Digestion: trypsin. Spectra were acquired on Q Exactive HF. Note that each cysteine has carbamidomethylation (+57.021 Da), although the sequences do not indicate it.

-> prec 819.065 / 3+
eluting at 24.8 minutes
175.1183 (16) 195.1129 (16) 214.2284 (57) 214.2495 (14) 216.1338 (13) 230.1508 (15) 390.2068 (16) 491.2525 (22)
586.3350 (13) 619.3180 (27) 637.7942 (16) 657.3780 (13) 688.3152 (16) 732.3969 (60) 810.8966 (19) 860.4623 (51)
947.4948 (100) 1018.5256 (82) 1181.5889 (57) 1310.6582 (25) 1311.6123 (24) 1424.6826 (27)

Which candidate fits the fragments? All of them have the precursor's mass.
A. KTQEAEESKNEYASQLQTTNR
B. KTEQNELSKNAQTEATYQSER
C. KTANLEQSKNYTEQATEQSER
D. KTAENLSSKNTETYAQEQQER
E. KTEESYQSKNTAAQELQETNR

Which one? A, KTQEAEESKNEYASQLQTTNR.

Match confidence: confident, 99%
Assigned peaks: 175.1183 y1; 216.1338 SK internal; 230.1508 b2; 390.2068 y3; 491.2525 y4; 619.3180 y5; 637.7942 b11^2; 732.3969 y6; 860.4623 y7; 947.4948 y8; 1018.5256 y9; 1181.5889 y10; 1310.6582 y11; 1424.6826 y12